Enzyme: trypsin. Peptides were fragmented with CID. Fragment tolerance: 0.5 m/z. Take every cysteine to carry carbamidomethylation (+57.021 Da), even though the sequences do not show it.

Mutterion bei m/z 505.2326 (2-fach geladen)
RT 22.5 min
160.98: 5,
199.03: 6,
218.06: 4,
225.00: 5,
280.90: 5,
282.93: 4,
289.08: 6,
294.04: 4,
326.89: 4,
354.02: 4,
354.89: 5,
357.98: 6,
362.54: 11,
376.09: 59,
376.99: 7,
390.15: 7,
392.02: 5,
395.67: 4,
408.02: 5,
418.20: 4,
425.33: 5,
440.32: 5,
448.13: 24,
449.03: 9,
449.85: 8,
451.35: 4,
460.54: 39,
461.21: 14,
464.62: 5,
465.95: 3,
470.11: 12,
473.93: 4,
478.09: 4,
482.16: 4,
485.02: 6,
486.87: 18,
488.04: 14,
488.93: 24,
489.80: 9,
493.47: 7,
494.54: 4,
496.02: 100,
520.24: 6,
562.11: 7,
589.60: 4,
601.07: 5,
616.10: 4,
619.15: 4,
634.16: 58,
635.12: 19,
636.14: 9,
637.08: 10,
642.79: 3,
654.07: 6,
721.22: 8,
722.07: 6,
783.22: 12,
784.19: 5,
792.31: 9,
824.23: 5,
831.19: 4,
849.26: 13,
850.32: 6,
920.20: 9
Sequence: YTPSGQSGAAA
Probability: 99%
Modifications: none
Calculated monoisotopic mass: 1008.4512 Da
Matched intensity: 44%
Backbone bonds with an ion: 4 of 10
Neutral mass: 1008.451 Da
Peptide ends: one end was not made by the enzyme
Order not shown by the fragments: Y1-Q6, G8-A9
Interpreted peaks:
- y2 +AA, 160.98
- y4 +GA, 289.08
- y5 +S, 376.09
- b6, 634.16
- b7 +S, 721.22
- b9 +GA, 849.26
- b10 +A, 920.20
- y5-H2O, 357.98
- b6-H2O, 616.10
- b9-H2O, 831.19
- a5, 478.09
- prec-H2O++, 496.02
- y5 isotope, 376.99
- b6 isotope, 635.12
- b9 isotope, 850.32